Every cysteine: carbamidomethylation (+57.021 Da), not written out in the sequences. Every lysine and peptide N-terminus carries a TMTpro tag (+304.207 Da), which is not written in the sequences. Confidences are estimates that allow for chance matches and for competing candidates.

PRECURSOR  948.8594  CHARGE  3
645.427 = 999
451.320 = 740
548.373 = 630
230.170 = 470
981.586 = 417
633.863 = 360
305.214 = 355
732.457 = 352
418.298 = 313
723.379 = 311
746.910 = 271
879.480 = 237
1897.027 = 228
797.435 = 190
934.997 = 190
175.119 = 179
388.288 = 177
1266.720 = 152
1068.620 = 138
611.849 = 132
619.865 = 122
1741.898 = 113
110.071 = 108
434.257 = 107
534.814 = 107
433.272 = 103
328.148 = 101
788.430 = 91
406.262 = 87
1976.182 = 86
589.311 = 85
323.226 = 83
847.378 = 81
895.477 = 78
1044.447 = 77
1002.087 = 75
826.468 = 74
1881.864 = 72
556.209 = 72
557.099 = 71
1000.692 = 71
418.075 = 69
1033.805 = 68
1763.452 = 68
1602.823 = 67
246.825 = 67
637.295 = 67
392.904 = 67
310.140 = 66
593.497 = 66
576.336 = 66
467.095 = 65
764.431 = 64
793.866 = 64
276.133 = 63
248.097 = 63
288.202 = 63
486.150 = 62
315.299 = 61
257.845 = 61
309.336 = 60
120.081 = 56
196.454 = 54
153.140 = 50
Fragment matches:
y3: 645.427
y1: 451.320
y2: 548.373
b3: 981.586
b6^2: 633.863
cleaved tag: 305.214
y4: 732.457
b8^2: 746.910
b9^2: 797.435
b11^2: 934.997
b6: 1266.720
b4: 1068.620
b1: 434.257
b4^2: 534.814
TPE internal: 328.148
b9-H2O^2: 788.430
a1: 406.262
TPE-H2O internal: 310.140
FQ internal: 276.133
Imm-F: 120.081
Peptide candidates:
  EKDSPTPETFQMLSPPK 0.99
Modifications: only the fixed ones | Calculated mass: 2843.5561 Da | Share of listed intensity explained: 54% | Bond coverage: 11 of 16 | Protein: procollagen-lysine 5-dioxygenase (Plod2, E9Q718) | Residues: 505-521 | Taxon: Mus musculus | Measured neutral mass: 2843.556 Da | Residues whose order the peaks leave open: K2-D3, P5-T6, P7-E8, F10-Q11, M12-L13

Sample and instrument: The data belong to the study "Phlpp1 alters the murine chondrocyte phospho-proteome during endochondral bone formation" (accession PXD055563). The sample derives from Mus musculus. The sample: material: chondrocytes; extract: total protein (unenriched); fraction: 07. Enzymatic digestion was performed using trypsin. Instrument: Orbitrap Fusion Lumos.